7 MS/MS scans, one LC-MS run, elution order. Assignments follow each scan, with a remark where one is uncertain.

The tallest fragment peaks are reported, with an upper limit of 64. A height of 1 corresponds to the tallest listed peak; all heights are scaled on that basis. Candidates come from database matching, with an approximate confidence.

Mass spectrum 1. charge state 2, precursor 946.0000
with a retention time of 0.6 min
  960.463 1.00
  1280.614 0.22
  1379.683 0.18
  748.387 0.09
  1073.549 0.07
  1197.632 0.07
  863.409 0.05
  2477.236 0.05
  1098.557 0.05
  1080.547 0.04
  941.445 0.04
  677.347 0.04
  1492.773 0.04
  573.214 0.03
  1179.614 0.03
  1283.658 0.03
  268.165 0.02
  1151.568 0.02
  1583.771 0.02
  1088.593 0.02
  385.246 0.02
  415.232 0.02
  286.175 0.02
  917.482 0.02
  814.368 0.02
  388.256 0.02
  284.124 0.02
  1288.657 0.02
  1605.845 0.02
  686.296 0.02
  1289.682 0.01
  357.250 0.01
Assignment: LEYAEVLLPDASSDIQK, fairly confident
Formula: C84H135N19O30 | Neutral mass: 1889.985 Da
Labelled peaks: internal PDA = 284.12; y3 = 388.26; internal PDASSD = 573.21; y6 = 677.35; y7 = 748.39; y8 = 863.41; y9 = 960.46; y10 = 1073.55; b12-H2O = 1283.66

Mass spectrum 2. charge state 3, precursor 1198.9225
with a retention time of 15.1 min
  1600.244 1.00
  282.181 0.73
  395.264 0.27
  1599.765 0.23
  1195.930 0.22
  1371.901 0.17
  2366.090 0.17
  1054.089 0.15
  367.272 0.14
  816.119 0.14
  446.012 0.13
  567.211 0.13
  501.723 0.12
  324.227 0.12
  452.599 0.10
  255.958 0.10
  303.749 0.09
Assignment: APLIPESLYDEELNEEDVVMQLSSTVEEMRK as its M+1 isotope, tentative; else APLIPESLYDEELSEEDVVMQLSNTVEEMRK as its M+1 isotope, doubtful
Neutral mass: 3593.746 Da (M+1 peak)
Labelled peaks for the first candidate: b3 = 282.18; internal PLI = 324.23; a4 = 367.27; b4 = 395.26; y27++ = 1600.24; y20 = 2366.09

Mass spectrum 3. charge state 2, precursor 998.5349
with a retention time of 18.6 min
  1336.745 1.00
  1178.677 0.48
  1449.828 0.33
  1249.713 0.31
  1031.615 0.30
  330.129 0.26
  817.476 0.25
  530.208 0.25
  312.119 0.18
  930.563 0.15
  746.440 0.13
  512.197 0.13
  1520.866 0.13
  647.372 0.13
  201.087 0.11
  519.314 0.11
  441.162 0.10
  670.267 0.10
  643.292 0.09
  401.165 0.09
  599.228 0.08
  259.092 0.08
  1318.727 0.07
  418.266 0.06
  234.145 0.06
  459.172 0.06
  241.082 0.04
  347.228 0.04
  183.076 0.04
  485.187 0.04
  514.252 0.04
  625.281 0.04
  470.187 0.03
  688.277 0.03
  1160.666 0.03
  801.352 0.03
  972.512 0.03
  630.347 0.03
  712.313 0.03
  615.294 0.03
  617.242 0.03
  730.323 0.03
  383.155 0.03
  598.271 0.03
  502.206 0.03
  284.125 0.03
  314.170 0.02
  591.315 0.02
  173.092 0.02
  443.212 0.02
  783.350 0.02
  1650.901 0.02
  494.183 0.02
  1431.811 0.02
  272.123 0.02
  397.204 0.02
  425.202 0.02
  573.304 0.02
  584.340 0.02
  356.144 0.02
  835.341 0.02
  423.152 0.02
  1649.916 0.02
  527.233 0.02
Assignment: EAEEAISAFTLAIETALSK as its M+2 isotope, fairly confident
Formula: C88H144N20O32 | Neutral mass: 1995.055 Da (M+2 peak)
Labelled peaks: a2 = 173.09; b2-H2O = 183.08; b2 = 201.09; y2 = 234.15; b3-H2O = 312.12; internal EAI = 314.17; b3 = 330.13; y3 = 347.23; internal AEEA = 401.17; y4 = 418.27; b4-H2O = 441.16; internal EEAI = 443.21; b4 = 459.17; b5-H2O = 512.20; y5 = 519.31; b5 = 530.21; a6 = 615.29; b6-H2O = 625.28; y6-H2O = 630.35; b6 = 643.29; b7-H2O = 712.31; b7 = 730.32; b8-H2O = 783.35

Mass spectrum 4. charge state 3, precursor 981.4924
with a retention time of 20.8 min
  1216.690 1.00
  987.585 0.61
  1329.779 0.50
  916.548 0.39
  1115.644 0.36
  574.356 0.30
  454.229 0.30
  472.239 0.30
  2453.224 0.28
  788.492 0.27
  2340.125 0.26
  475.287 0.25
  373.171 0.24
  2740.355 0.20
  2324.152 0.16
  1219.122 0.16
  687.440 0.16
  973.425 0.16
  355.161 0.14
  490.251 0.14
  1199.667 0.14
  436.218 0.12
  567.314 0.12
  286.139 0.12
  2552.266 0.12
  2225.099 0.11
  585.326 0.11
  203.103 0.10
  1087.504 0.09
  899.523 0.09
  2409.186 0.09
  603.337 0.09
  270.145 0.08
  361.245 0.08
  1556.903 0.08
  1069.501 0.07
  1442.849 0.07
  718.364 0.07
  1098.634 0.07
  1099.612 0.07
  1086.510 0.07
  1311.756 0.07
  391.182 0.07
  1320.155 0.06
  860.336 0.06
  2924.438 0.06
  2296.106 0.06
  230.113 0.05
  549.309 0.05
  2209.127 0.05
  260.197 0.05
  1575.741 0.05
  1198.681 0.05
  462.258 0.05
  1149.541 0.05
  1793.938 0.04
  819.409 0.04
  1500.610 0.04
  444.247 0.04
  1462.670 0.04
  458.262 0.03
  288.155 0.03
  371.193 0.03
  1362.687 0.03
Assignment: none found
Neutral mass: 2941.455 Da

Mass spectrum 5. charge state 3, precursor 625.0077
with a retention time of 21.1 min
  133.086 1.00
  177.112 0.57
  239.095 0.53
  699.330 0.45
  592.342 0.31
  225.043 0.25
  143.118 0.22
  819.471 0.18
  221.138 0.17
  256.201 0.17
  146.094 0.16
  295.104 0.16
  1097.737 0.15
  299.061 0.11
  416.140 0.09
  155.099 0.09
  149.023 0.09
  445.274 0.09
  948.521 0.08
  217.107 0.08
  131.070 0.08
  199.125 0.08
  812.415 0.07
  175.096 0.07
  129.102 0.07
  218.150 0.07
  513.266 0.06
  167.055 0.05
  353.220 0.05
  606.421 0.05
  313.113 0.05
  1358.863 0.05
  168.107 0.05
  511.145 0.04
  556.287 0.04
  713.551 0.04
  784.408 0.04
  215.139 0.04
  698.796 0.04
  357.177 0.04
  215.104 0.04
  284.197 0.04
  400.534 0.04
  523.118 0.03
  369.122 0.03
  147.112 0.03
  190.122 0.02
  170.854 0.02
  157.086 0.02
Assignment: (+57.02)-IINDEGLLENIFNLAK, leaning
Neutral mass: 1872.001 Da
Labelled peaks: y1-H2O = 129.10; a1 = 143.12; y1 = 147.11; y2 = 218.15; a2 = 256.20; b2 = 284.20; y6++ = 353.22; internal LEN = 357.18; internal NDEG = 416.14; y4 = 445.27; b4 = 513.27; y5 = 592.34; b6 = 699.33; b7 = 812.42; y7 = 819.47; y8 = 948.52

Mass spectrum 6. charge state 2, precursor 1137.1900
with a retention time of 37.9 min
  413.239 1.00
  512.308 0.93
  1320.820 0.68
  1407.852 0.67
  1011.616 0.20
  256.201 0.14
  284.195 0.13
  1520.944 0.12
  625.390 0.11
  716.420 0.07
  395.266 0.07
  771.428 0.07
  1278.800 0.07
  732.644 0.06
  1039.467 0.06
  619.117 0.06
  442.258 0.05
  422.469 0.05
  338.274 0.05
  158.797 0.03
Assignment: (+57.02)-IIEVLQISPIVPVVVIEDIK, tentative
Neutral mass: 2272.365 Da
Labelled peaks: a2 = 256.20; b2 = 284.20; internal VPVV = 395.27; b3 = 413.24; b4 = 512.31; b5 = 625.39; y6 = 716.42; y9 = 1011.62; y12 = 1320.82; y13 = 1407.85; y14 = 1520.94

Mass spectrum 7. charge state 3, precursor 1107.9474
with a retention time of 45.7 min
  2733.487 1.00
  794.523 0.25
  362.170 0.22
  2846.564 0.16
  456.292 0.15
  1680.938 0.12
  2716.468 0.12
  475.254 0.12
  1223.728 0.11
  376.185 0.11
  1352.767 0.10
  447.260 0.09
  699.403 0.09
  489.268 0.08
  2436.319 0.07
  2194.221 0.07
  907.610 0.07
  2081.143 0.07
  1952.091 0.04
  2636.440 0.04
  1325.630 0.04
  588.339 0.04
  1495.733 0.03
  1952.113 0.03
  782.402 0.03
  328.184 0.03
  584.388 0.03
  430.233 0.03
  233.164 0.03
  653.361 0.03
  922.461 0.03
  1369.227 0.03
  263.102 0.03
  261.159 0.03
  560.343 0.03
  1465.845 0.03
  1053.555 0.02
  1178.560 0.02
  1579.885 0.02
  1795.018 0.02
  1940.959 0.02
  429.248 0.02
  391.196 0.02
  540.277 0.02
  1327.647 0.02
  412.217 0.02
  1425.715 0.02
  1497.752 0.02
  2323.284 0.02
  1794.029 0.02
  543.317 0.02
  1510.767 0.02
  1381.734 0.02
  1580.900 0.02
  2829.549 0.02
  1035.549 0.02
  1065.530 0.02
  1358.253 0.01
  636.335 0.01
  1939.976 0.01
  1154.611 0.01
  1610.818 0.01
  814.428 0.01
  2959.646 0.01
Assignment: DFIIDAFQIKLARVMGANAVLLMLSTLDDK, tentative; else DFIIDAFQIKLARTMGANAVLLMLSVLDNK as its M+1 isotope, doubtful
Neutral mass: 3320.820 Da
Labelled peaks for the first candidate: b2 = 263.10; b3 = 376.19; b4 = 489.27; y8 = 922.46; y9 = 1035.55

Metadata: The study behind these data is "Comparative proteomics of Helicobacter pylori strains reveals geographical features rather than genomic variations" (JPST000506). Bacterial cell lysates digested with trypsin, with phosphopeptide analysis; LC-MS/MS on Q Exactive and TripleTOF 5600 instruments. Recorded for this sample: organism: Helicobacter pylori. Proteins were subjected to digestion with trypsin.